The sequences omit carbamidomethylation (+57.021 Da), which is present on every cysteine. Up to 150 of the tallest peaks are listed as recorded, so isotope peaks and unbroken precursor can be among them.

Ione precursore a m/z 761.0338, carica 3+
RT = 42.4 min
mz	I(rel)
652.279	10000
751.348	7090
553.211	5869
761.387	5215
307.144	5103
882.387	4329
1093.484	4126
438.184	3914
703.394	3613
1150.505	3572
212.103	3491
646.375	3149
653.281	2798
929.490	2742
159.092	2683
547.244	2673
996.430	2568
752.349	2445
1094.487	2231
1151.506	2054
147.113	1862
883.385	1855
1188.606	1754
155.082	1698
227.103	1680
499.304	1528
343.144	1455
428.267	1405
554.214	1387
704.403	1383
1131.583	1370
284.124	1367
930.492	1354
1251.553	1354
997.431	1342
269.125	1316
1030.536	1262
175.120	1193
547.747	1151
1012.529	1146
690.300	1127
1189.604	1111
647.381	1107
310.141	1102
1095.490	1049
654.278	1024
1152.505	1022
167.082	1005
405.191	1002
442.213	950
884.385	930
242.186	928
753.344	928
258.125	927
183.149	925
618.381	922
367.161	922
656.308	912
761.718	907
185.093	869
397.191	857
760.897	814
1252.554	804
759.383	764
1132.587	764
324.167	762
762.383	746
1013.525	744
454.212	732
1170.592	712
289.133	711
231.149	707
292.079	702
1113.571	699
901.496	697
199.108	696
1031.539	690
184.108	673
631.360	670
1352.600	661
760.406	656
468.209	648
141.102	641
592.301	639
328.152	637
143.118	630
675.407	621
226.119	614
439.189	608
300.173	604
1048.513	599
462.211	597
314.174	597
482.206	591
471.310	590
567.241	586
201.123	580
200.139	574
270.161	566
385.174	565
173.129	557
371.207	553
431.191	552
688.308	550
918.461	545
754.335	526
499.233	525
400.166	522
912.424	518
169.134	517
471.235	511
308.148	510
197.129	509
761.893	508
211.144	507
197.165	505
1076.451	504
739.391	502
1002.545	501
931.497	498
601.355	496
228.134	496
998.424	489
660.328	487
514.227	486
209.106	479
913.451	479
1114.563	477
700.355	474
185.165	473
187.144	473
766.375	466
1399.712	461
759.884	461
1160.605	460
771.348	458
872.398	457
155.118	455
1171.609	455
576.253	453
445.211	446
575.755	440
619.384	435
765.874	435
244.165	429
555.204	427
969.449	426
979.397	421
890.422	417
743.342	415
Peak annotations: 147.113 [y1+], 307.144 [y2+], 438.184 [y3+], 553.211 [y4+], 652.279 [y5+], 751.348 [y6+], 882.387 [y7+], 996.430 [y8+], 1093.484 [y9+], 547.244 [y9++], 1150.505 [y10+], 575.755 [y10++], 1251.553 [y11+], 1352.600 [y12+], 242.186 [b2+], 428.267 [b3+], 499.304 [b4+], 646.375 [b5+], 703.394 [b6+], 929.490 [b8+], 1030.536 [b9+], 1131.583 [b10+], 1188.606 [b11+], 1399.712 [b13+], 700.355 [b13++], 765.874 [b14++], 289.133 [y2-H2O+], 979.397 [y8-NH3+], 1076.451 [y9-NH3+], 567.241 [y10-NH3++], 1012.529 [b9-H2O+], 1113.571 [b10-H2O+], 1170.592 [b11-H2O+], 913.451 [b17-H2O++], 471.310 [a4+], 618.381 [a5+], 901.496 [a8+], 1002.545 [a9+], 1160.605 [a11+], 155.082 [internal GP], 184.108 [internal PN-CO], 199.108 [internal PE-CO], 212.103 [internal PN], 227.103 [internal PE], 258.125 [internal WA], 269.125 [internal GPN], 284.124 [internal GPE], 292.079 [internal MC], 300.173 [internal IW], 310.141 [internal PET-H2O], 314.174 [internal VVD], 328.152 [internal PET], 343.144 [internal PNM], 371.207 [internal IWA], 385.174 [internal GPET], 400.166 [internal GPNM], 405.191 [internal WAF], 431.191 [internal FGPE], 442.213 [internal PNMV], 445.211 [internal MVVD], 462.211 [internal WAFG], 656.308 [internal PNMVVD], 159.092 [imm. W], 308.148 [y2+ 13C], 439.189 [y3+ 13C], 547.747 [y9++ 13C], 554.214 [y4+ 13C], 576.253 [y10++ 13C], 619.384 [a5+ 13C], 647.381 [b5+ 13C], 653.281 [y5+ 13C], 704.403 [b6+ 13C], 752.349 [y6+ 13C], 766.375 [b14++ 13C], 883.385 [y7+ 13C], 884.385 [y7+ 13C2], 930.492 [b8+ 13C], 931.497 [b8+ 13C2], 997.431 [y8+ 13C], 1013.525 [b9-H2O+ 13C], 1031.539 [b9+ 13C], 1094.487 [y9+ 13C], 1095.490 [y9+ 13C2], 1132.587 [b10+ 13C], 1151.506 [y10+ 13C], 1152.505 [y10+ 13C2], 1189.604 [b11+ 13C], 1252.554 [y11+ 13C]
Ranked matches: {"KIWAFGPETTGPNMVVDMCK": 0.99}
Formula: C101H157N25O29S3 | Theoretical neutral mass: 2280.0741 Da | Cleavages seen: 17 of 19 | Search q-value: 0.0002 | Protein match: Elongation factor 2 (LOS1, Q9ASR1) | Location: 633-652 | Observed mass: 2280.080 Da

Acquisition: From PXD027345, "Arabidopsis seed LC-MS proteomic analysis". Derived from Arabidopsis thaliana. Experimental condition: strain: Columbia-0; material: germinating seeds; genotype: wild type; extract: total protein, chloroform/methanol precipitation, tryptic digest. The peptides result from digestion with trypsin. Measured on Q Exactive HF (HCD).